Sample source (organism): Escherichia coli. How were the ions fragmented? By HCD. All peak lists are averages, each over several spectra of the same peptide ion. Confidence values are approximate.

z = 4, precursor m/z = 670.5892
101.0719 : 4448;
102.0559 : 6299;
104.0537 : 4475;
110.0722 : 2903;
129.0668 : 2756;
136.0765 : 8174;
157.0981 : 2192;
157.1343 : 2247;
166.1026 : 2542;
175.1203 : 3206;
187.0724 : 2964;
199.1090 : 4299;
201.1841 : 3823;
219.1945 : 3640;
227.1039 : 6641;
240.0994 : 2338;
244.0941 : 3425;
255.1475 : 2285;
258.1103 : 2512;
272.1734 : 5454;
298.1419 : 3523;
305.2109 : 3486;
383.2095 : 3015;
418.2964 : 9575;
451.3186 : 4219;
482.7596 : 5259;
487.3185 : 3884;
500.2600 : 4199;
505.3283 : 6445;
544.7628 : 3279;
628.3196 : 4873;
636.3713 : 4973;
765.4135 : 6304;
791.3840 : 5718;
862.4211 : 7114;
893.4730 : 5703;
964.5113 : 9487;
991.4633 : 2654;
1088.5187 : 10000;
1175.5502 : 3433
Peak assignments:
175.1203: y1+
272.1734: y2+
500.2600: y4+
628.3196: y5+
791.3840: y6+
862.4211: y7+
991.4633: y8+
1088.5187: y9+
544.7628: y9++
1175.5502: y10+
418.2964: b1+
505.3283: b2+
636.3713: b3+
765.4135: b4+
893.4730: b5+
964.5113: b6+
255.1475: y2-NH3+
487.3185: b2-H2O+
129.0668: internal AG
187.0724: internal AD
199.1090: internal PE-CO
227.1039: internal PE
240.0994: internal EQ-H2O
244.0941: internal DAG
258.1103: internal EQ
298.1419: internal PEA
101.0719: imm(Q)
102.0559: imm(E)
104.0537: imm(M)
136.0765: imm(Y)
305.2109: tag ion
Sequence: [+304.2054]-LSMEQAIADAGLSPEAYQNNPR (0.99)
Modified residues: an iTRAQ 8-plex tag on the N-terminus; Calculated mass: 2678.3277 Da; Bonds covered: 15 of 21